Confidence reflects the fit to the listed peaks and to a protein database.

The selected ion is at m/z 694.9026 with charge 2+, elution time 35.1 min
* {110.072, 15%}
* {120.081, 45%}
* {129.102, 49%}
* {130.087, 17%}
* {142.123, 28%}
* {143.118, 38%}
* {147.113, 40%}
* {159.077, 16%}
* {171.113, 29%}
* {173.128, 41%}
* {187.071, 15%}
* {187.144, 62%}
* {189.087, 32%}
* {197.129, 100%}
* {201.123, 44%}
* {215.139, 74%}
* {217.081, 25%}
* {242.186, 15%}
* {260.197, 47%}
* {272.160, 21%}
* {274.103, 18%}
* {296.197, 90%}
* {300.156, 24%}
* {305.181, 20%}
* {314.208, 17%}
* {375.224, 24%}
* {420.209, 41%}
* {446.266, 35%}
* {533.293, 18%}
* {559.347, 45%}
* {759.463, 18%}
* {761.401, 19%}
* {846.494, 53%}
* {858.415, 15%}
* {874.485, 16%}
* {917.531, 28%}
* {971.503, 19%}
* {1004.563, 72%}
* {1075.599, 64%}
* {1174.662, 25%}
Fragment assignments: y1-H2O 129.102, y1-NH3 130.087, internal VA-CO 143.118, y1 147.113, internal AS 159.077, internal VA 171.113, internal TV-CO 173.128, internal AD 187.071, a2 187.144, internal ST 189.087, b2-H2O 197.129, internal TV 201.123, b2 215.139, y2-H2O 242.186, y2 260.197, internal TVA 272.160, b3-H2O 296.197, internal LAD 300.156, b3 314.208, y3 375.224, y4 446.266, y5 559.347, y7 759.463, y8 846.494, y9 917.531, y10 1004.563, y11 1075.599, y12 1174.662
Best candidate: LTVASASTVLADIK
ID confidence: confident, 99%
Alternative assignments: none
Chemical formula: C61H109N15O21 | Monoisotopic mass: 1387.7922 Da | Precursor error: -1.2 ppm | Matched intensity: 80% | Backbone bonds with an ion: 11 of 13 | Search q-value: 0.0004 | From protein: Large ribosomal subunit protein uL18 (rplR, A0AA91DA64) | Residues: 46-59

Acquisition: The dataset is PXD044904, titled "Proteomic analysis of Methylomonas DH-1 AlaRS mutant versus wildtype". Sample origin: Methylomonas sp. Recorded for this sample: strain: DH-1; material: cells; medium: nitrate mineral salts medium with 20% methane. Cleavage enzyme: trypsin. The instrument in this experiment was Q Exactive Plus; ions were fragmented by HCD.